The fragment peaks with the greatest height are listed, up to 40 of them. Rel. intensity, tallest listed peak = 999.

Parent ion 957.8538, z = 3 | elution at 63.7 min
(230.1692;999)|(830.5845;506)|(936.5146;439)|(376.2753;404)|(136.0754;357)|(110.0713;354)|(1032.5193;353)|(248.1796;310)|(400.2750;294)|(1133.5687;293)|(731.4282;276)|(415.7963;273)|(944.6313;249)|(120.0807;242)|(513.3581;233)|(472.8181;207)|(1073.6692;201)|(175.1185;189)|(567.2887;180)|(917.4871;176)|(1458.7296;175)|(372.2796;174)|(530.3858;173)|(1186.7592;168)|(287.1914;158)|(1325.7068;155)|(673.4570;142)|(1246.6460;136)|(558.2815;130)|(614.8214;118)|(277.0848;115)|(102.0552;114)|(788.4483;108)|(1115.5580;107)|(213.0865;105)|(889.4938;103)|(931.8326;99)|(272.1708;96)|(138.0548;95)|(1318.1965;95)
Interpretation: [+229.1629]-GIIW[+31.9898]GEDTLM[+15.9949]EYLENPK[+229.1629]K[+229.1629]
Reliability: 90%
Elemental formula: C121[13C]12H210N25[15N]3O39S; Calculated monoisotopic mass: 2870.5344 Da; Precursor error: +1.8 ppm; Explained intensity: 73%; Cleavages seen: 14 of 17; From protein: Cytochrome c (CYCS, P99999); Protein positions: 57-74; Taxon: Homo sapiens
Labelled peaks:
  102.0552 imm(E)
  136.0754 imm(Y)
  230.1692 intact tag
  277.0848 int. M[+15.9949]E
  287.1914 b(1)
  372.2796 a(2)
  376.2753 y(1)
  400.2750 b(2)
  415.7963 y(3)++
  472.8181 y(4)++
  513.3581 b(3)
  731.4282 b(4)
  788.4483 b(5)
  830.5845 y(3)
  889.4938 a(6)
  917.4871 b(6)
  936.5146 p-CH4SO+++
  944.6313 y(4)
  1032.5193 b(7)
  1073.6692 y(5)
  1115.5580 b(8)-H2O
  1133.5687 b(8)
  1186.7592 y(6)
  1246.6460 b(9)
  1458.7296 b(11)-CH4SO

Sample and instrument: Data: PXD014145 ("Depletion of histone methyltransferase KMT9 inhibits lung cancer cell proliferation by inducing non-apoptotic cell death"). Derived from Homo sapiens. Sample conditions: strain: A549; material: cells; time: 3 days after transfection; medium: DMEM with 10% fetal calf serum; mixed conditions: siControl and siKMT9alpha knock-down, 4 replicates each. Proteins were subjected to digestion with trypsin. Acquired on Q Exactive with HCD.